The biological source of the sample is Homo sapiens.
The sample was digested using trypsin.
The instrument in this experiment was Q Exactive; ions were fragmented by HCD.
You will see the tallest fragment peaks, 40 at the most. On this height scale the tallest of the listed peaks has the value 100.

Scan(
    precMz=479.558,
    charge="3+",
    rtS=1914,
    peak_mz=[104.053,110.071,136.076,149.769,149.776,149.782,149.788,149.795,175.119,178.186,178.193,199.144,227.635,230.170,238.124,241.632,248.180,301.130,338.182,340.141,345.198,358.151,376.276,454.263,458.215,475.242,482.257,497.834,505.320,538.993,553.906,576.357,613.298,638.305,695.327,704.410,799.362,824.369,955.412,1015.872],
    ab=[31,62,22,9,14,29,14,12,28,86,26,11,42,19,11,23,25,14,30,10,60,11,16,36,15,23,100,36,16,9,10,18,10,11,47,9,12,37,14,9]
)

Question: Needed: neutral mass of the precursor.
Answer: The expression (m/z − 1.00728) × 3 evaluates to 1435.652 Da.

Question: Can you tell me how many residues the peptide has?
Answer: Length: 9 residues.

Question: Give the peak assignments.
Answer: y1 = 175.119, y2 = 338.182, y3 = 475.242, y3²⁺ = 238.124, y4 = 638.305, y5 = 695.327, y6 = 824.369, y7 = 955.412, b1 = 345.198, b2 = 482.257, b2²⁺ = 241.632, b3 = 613.298, b5 = 799.362, y3-NH3 = 458.215, a2 = 454.263, int(YH) = 301.130, int(GYH) = 358.151, M immonium = 104.053, H immonium = 110.071, Y immonium = 136.076, intact tag = 230.170

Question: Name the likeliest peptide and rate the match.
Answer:
  [+229.1629]-DHMEGYHYR: 99%

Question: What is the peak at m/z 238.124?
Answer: The identity of the m/z 238.124 peak is y3²⁺: the last 3 residues (HYR), charge 2+.